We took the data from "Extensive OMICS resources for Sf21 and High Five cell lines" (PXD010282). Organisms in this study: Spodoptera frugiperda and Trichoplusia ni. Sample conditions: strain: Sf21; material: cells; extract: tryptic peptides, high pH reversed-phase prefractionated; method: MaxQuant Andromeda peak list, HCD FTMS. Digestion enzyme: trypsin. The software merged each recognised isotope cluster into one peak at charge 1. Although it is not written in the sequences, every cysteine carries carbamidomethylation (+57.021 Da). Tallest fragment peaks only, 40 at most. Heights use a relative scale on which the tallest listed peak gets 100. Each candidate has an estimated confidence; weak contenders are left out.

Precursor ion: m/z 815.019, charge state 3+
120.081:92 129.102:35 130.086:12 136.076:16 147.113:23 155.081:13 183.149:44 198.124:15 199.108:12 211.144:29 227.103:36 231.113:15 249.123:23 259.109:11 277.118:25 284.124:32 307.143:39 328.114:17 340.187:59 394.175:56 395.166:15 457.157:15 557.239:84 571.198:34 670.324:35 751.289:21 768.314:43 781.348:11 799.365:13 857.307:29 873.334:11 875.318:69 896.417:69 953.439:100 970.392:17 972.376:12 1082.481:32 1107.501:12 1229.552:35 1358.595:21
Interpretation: CKP(+15.99)DDENPLEFEGPEIYSCK (confidence 0.65)
Observed mass: 2442.035 Da
Peak annotations: 120.08 imm F, 129.10 y1-H2O, 130.09 y1-NH3, 136.08 imm Y, 147.11 y1, 155.08 int. GP, 183.15 int. PL-CO, 199.11 int. PE-CO, 211.14 int. PL, 227.10 int. PE, 249.12 int. EF-CO, 259.11 b4++, 277.12 int. EF, 284.12 int. EGP, 307.14 y2, 340.19 int. PLE, 394.18 y3, 557.24 y4, 670.32 y5, 781.35 y6-H2O, 799.37 y6, 857.31 b7-H2O, 875.32 b7, 896.42 y7, 953.44 y8, 972.38 b8, 1082.48 y9, 1229.55 y10, 1358.60 y11